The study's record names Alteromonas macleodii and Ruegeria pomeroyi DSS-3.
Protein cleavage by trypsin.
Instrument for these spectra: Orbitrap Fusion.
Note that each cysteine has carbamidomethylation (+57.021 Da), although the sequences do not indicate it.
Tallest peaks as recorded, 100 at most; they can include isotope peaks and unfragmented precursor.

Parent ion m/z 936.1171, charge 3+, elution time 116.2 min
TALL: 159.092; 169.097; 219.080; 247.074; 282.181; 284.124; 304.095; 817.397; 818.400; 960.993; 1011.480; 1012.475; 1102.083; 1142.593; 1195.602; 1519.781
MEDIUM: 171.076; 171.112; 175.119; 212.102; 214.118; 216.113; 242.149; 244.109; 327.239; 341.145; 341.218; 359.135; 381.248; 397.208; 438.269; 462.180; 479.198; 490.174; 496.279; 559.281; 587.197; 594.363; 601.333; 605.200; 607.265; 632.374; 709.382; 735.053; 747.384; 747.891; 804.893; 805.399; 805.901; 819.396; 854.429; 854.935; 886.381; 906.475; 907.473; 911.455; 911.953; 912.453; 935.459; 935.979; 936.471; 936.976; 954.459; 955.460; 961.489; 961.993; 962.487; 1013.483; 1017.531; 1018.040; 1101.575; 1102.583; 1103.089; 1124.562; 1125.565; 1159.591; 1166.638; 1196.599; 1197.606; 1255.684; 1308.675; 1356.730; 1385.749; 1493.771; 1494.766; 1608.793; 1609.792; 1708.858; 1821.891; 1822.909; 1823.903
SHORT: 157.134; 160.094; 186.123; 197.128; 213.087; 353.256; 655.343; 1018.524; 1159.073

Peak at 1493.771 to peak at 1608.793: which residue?
Spacing 115.022 -> asparagine (N) with deamidation, residue mass 115.027.

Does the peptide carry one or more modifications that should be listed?
Yes (deamidation on N12).

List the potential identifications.
DMGWDPAIVNVN[+0.9840]GGAIAIGHPIGASGCR
Match confidence: near certain

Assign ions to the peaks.
immonium W 159.092
immonium W isotope 160.094
internal PA 169.097
internal IG 171.112
y1+ 175.119
internal VN-CO 186.123
internal DP 213.087
internal VN 214.118
internal GW-CO 216.113
a2+ 219.080
internal GAI 242.149
internal GW 244.109
b2+ 247.074
internal PAI 282.181
internal DPA 284.124
b3+ 304.095
internal GWD 359.135
internal PAIV 381.248
internal DPAI 397.208
y4-NH3+ 462.180
y4+ 479.198
b4+ 490.174
b5-H2O+ 587.197
internal PAIVNV 594.363
b5+ 605.200
y6+ 607.265
y16++ 747.384
y16++ isotope 747.891
y17++ 804.893
y17++ isotope 805.399
y17++ 2nd isotope 805.901
y8+ 817.397
y8+ isotope 818.400
y8+ 2nd isotope 819.396
y18++ 854.429
y18++ isotope 854.935
b8+ 886.381
y19++ 911.455
y19++ isotope 911.953
y19++ 2nd isotope 912.453
y9+ 954.459
y9+ isotope 955.460
y20++ 960.993
y20++ isotope 961.489
y20++ 2nd isotope 961.993
y20++ 3rd isotope 962.487
y10+ 1011.480
y10+ isotope 1012.475
y10+ 2nd isotope 1013.483
y21++ 1017.531
y21++ isotope 1018.040
y23++ 1101.575
y23++ isotope 1102.083
y23++ 2nd isotope 1102.583
y23++ 3rd isotope 1103.089
y11+ 1124.562
y11+ isotope 1125.565
y24++ 1159.073
y12+ 1195.602
y12+ isotope 1196.599
y12+ 2nd isotope 1197.606
y13+ 1308.675
y16+ 1493.771
y16+ isotope 1494.766
y17+ 1608.793
y17+ isotope 1609.792
y19+ 1821.891
y19+ isotope 1822.909
y19+ 2nd isotope 1823.903